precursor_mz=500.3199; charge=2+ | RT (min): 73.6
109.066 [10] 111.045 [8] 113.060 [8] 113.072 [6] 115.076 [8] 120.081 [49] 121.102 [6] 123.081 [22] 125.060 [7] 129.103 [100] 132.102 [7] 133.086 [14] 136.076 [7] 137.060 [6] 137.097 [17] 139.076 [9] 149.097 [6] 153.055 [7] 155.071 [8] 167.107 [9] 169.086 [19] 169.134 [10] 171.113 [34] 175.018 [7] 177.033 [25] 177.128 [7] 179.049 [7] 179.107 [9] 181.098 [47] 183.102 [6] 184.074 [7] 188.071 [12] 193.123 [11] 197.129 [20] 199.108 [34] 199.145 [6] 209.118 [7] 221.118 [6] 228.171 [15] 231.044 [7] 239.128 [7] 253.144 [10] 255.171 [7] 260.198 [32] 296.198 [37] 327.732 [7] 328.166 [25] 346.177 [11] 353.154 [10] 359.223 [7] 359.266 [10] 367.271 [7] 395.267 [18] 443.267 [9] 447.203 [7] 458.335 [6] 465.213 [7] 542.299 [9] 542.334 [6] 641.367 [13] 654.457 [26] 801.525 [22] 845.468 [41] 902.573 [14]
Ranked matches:
1. PTFPVVVKI | very high, 99%
Monoisotopic mass: 998.6165 Da | Error: +8.8 ppm | Explained intensity: 43% | Backbone bonds with an ion: 7 of 8 | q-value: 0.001 | Taxon: Mus musculus | Measured neutral mass: 998.625 Da
Labelled peaks:
120.081 → imm(F)
132.102 → y1
171.113 → a2
181.098 → b2-H2O
199.108 → b2
260.198 → y2
296.198 → int. PVV
327.732 → y6++
328.166 → b3-H2O
346.177 → b3
359.266 → y3
395.267 → int. PVVV
443.267 → int. FPVV
458.335 → y4
542.299 → b5
641.367 → b6
654.457 → y6
801.525 → y7
902.573 → y8

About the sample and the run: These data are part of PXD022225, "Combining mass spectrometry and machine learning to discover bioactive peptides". Biological source: Mus musculus. Sample conditions: material: brain; strain: C57BL/KS; genotype: Lepr db/+; health: lean control; time: age 15 weeks. Take into account that no protease digestion was applied to these peptides. Precursors were fragmented using HCD.